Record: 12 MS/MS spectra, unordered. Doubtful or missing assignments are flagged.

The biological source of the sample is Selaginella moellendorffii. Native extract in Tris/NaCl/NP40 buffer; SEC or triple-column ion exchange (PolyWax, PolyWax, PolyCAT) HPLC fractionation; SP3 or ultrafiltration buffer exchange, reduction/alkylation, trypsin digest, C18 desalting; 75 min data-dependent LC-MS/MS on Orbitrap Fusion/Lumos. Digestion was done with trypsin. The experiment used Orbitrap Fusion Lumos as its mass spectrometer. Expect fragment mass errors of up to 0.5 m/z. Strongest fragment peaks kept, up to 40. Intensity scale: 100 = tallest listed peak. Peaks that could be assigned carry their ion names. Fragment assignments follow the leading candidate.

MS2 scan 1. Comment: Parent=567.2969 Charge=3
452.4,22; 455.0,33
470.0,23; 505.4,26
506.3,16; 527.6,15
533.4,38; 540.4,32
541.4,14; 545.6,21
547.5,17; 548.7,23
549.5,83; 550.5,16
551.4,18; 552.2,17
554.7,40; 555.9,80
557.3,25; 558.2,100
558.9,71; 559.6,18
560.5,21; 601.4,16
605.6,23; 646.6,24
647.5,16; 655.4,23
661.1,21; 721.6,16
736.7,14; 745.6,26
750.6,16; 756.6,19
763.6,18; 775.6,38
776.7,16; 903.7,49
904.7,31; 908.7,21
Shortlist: no confident match

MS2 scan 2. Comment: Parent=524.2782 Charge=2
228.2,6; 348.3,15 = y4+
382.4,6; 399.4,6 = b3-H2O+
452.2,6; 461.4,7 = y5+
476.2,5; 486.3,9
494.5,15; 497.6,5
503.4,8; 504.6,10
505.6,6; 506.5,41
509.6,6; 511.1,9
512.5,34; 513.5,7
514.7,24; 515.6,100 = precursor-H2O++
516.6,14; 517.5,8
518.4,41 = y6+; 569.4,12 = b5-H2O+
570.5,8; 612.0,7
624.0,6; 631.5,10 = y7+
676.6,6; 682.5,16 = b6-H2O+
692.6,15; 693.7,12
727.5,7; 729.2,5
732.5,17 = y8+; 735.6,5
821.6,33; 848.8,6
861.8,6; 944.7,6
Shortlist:
* EWTLGLSGGK, probability 95%
Precursor mass error: +2.1 ppm | Explained intensity: 39% | Stretches of unproven order: E1-W2, S7-K10

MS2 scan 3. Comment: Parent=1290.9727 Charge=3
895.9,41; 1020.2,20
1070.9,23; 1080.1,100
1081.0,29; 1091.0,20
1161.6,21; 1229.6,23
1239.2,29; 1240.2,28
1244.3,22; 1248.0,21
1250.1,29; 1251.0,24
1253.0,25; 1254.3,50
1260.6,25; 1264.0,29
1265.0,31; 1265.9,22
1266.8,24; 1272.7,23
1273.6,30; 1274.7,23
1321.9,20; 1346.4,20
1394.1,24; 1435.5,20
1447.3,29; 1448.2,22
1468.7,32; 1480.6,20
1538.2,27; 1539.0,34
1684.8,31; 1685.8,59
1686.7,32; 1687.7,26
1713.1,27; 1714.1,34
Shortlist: no peptide assigned

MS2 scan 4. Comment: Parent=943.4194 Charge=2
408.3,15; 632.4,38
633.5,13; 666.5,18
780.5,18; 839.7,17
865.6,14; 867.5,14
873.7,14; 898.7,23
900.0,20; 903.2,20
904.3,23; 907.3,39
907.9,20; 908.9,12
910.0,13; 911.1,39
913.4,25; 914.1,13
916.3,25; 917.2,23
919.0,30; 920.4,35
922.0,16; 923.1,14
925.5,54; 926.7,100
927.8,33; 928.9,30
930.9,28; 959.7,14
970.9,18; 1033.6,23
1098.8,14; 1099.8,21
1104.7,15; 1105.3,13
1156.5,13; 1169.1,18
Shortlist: unknown

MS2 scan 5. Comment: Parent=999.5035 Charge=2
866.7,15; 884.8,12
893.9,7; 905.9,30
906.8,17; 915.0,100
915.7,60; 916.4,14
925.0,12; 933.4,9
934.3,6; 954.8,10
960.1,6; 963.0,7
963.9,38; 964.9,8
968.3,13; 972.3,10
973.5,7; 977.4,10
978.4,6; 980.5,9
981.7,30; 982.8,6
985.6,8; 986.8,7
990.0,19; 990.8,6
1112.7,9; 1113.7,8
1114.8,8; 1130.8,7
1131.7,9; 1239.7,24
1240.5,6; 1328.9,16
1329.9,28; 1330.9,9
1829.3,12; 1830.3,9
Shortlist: no confident match

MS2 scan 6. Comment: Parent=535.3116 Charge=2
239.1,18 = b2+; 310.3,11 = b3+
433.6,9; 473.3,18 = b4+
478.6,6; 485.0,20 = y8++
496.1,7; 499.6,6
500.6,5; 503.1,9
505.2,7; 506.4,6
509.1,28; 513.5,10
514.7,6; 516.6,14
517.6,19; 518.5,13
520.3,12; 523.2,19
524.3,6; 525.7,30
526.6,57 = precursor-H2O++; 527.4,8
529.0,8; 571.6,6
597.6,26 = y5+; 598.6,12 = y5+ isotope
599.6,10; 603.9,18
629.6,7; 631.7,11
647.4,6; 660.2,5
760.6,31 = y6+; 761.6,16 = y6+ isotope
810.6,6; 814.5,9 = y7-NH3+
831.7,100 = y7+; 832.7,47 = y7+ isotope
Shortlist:
* THAYPVILR, probability 90%
Precursor mass error: +0.6 ppm | Explained intensity: 55% | Stretches of unproven order: P5-R9

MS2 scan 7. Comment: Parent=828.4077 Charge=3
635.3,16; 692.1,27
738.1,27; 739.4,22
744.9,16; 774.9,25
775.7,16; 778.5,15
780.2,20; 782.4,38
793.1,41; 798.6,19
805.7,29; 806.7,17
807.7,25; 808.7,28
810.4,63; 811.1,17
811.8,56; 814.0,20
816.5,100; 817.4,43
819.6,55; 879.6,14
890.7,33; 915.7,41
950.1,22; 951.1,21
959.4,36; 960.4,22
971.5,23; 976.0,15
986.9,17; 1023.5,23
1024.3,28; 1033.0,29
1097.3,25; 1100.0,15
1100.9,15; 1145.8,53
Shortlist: unidentified

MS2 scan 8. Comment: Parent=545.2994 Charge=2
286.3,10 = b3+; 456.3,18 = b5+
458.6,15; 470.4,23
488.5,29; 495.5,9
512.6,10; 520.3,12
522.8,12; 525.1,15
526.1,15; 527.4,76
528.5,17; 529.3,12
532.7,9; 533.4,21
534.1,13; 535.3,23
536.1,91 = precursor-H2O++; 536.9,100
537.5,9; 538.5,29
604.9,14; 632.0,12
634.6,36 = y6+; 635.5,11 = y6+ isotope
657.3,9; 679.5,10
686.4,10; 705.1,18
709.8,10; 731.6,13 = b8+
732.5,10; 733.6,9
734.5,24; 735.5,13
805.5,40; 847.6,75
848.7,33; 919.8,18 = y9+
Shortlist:
* AVDAVSTSLAR, probability 60%

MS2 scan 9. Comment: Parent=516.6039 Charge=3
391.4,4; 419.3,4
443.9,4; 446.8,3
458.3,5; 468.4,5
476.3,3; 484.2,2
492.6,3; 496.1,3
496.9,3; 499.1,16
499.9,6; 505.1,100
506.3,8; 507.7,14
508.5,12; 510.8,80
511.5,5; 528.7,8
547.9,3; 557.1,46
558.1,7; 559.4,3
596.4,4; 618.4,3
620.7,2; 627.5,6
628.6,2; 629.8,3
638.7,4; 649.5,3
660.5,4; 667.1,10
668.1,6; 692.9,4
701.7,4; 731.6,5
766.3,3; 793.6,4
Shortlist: unknown

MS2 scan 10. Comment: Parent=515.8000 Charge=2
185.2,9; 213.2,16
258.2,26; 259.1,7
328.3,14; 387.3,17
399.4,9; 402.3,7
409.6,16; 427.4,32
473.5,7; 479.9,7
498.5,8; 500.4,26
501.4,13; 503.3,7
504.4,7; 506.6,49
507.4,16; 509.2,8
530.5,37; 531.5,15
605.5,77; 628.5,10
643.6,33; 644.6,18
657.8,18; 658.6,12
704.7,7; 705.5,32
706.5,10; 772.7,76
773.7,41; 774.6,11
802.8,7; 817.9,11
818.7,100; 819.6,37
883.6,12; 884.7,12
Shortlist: unidentified

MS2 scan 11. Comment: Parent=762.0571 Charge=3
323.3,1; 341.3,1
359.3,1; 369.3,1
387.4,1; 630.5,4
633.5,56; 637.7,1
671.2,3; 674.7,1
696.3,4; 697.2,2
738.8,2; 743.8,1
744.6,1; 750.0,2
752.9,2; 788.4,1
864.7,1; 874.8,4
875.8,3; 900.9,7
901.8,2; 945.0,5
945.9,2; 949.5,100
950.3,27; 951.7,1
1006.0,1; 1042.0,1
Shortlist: not identified

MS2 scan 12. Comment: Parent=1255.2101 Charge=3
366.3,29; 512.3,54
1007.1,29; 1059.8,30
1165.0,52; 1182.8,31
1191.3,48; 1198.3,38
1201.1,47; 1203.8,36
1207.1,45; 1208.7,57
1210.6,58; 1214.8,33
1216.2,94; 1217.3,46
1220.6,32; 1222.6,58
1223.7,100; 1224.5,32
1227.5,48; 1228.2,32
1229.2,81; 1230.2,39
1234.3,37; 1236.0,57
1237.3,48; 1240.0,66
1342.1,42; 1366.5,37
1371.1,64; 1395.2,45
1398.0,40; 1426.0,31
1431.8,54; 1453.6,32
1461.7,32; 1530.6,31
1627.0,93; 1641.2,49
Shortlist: no peptide assigned